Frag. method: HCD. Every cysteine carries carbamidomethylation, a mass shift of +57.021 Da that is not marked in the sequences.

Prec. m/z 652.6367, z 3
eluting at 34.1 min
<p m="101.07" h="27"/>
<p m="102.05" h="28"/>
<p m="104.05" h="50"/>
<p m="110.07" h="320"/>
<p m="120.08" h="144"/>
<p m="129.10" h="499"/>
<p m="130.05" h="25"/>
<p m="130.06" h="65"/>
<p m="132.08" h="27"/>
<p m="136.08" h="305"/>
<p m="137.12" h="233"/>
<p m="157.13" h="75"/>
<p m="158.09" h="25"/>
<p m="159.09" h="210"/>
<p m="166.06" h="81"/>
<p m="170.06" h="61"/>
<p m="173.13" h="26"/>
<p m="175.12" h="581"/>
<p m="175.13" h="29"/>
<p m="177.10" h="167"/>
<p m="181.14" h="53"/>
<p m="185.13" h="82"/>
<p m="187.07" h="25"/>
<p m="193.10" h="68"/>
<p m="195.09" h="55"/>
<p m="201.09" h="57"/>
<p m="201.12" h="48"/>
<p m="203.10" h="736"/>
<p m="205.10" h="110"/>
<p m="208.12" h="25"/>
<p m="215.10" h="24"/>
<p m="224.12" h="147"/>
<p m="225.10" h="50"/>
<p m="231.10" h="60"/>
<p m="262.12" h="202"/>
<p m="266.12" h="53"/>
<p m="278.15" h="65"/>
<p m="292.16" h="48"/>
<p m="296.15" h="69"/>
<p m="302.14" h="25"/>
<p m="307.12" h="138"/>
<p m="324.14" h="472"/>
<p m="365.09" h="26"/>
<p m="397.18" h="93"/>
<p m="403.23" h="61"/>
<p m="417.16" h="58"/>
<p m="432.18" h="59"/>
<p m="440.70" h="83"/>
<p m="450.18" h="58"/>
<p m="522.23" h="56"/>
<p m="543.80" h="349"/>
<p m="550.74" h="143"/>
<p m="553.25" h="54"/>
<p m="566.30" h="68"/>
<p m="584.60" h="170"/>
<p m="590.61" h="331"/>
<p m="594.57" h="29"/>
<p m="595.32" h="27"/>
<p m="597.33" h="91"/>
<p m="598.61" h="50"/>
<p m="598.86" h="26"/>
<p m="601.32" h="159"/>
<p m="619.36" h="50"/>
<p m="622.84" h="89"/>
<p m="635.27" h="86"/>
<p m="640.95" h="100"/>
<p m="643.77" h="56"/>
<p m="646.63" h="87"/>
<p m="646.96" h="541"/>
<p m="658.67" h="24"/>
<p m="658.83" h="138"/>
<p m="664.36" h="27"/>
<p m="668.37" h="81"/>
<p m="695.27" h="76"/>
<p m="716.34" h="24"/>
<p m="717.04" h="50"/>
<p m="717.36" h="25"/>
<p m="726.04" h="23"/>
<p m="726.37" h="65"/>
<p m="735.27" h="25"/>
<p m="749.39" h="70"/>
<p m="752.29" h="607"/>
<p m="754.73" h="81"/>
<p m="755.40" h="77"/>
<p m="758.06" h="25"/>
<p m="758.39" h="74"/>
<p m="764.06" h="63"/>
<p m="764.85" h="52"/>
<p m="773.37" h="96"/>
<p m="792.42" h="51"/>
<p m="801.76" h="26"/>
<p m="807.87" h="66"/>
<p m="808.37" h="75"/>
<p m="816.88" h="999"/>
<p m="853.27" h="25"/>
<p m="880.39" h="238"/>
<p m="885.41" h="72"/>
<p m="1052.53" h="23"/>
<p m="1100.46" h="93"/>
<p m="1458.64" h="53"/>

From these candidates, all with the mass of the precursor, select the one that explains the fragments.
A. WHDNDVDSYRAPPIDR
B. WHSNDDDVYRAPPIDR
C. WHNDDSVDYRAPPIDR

Answer: B (WHSNDDDVYRAPPIDR). The b and y ion matches total 7 for A, 12 for B and 8 for C.

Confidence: 0.99
Fragment annotation: 110.07 (imm(H)), 136.08 (imm(Y)), 158.09 (y1-NH3+), 159.09 (imm(W)), 175.12 (y1+), 215.10 (internal DV), 225.10 (internal HS), 296.15 (a2+), 324.14 (b2+), 403.23 (y3+), 543.80 (y9++), 590.61 (y15+++), 597.33 (y5+), 601.32 (y10++), 646.63 (precursor-H2O+++), 646.96 (precursor-NH3+++), 658.83 (y11++), 668.37 (y6+), 716.34 (y12++), 764.85 (y13-NH3++), 773.37 (y13++), 807.87 (y14-H2O++), 808.37 (y14-NH3++), 816.88 (y14++), 853.27 (b7-NH3+), 885.41 (y15++)